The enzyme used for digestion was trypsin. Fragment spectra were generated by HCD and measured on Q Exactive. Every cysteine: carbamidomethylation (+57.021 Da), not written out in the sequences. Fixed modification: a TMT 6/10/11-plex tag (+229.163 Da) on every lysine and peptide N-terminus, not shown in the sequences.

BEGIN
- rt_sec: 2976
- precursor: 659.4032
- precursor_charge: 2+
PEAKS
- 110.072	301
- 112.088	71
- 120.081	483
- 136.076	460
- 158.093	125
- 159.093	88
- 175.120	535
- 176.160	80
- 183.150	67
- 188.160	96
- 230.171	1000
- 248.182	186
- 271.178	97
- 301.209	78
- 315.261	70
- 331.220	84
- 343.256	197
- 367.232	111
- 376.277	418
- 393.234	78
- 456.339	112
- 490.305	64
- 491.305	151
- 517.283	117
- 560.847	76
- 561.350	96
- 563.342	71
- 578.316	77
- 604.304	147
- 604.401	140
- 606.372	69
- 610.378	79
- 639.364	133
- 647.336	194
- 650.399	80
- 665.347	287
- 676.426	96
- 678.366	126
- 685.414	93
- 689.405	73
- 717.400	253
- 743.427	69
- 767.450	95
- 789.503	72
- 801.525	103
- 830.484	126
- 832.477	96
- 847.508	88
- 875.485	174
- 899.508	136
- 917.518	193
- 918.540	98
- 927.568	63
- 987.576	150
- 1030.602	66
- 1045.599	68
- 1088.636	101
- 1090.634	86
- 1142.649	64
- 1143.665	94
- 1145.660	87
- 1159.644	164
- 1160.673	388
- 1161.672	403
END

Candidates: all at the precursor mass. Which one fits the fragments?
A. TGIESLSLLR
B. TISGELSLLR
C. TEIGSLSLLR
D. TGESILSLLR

D: TGESILSLLR. Number of matched b and y ions: 9 for A, 9 for B, 9 for C and 11 for D.

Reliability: almost certain, 99%
Fragment annotation:
y1 175.12
y5++ 301.21
y7 801.53
y9 987.58
b1 331.22
b3 517.28
b4 604.30
b5 717.40
b6 830.48
b7 917.52
b8 1030.60
y1-NH3 158.09
y2-NH3 271.18
b7-H2O 899.51
a5 689.41
precursor-H2O++ 650.40
imm(R-NH3) 112.09
intact tag 230.17